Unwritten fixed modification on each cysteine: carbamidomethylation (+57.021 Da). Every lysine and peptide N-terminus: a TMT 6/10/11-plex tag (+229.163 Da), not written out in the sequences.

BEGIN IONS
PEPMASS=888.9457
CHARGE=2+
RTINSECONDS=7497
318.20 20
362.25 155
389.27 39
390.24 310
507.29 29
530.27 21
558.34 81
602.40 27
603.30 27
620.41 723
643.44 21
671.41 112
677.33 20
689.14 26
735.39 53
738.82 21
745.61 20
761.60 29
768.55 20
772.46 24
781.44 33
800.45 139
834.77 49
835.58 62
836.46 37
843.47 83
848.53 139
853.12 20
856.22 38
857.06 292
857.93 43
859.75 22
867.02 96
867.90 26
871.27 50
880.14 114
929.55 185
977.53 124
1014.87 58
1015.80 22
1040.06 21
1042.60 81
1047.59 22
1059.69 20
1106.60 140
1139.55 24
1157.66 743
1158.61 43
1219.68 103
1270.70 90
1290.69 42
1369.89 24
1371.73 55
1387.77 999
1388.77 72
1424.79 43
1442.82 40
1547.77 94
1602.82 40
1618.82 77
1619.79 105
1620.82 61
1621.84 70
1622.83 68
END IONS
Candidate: CPALEELDLTACR
ID confidence: near certain, 99%
Modified residues: only the fixed ones; Formula: C71[13C]4H126N19[15N]O25S2; Monoisotopic mass: 1775.8749 Da; Precursor error: +1.1 ppm; Matched intensity: 75%; Bond coverage: 12 of 12; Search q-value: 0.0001; Source protein: F-box/LRR-repeat protein 15 (FBXL15, Q9H469); Residues: 165-177; Organism: Homo sapiens; Observed mass: 1775.877 Da; Order not shown by the fragments: none
What each peak is: 1387.77 -> y12; 1157.66 -> b8; 620.41 -> y5; 390.24 -> b1; 929.55 -> b6; 362.25 -> a1; 1106.60 -> y9; 848.53 -> y7; 800.45 -> b5; 977.53 -> y8; 880.14 -> precursor-H2O++; 671.41 -> b4; 1219.68 -> y10; 1270.70 -> b9; 558.34 -> b3; 1042.60 -> b7; 1388.77 -> y12 isotope; 1371.73 -> b10; 735.39 -> y6; 1158.61 -> b8 isotope; 1424.79 -> b11-H2O; 1290.69 -> y11; 1602.82 -> b12; 1442.82 -> b11; 389.27 -> y3-NH3; 507.29 -> y4; 603.30 -> y5-NH3; 602.40 -> y5-H2O; 772.46 -> a5; 1139.55 -> b8-H2O; 1369.89 -> y12-H2O; 530.27 -> a3; 643.44 -> a4; 318.20 -> y2-NH3

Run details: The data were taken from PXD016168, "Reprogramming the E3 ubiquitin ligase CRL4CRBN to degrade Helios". Taxon: Homo sapiens. Conditions of this sample: run type: fraction series; strain: Jurkat; material: cells; health: T-cell acute lymphoblastic leukemia cell line; time: 4 hours; tmt channels: vehicle (DMSO) x3, ALV1 1 µM, ALV2 1 µM; fraction: 11. Protein digestion was performed with trypsin. The spectra come from Orbitrap Fusion Lumos, and fragmentation was by CID. Fragments were measured at unit resolution, so match them within 0.5 m/z.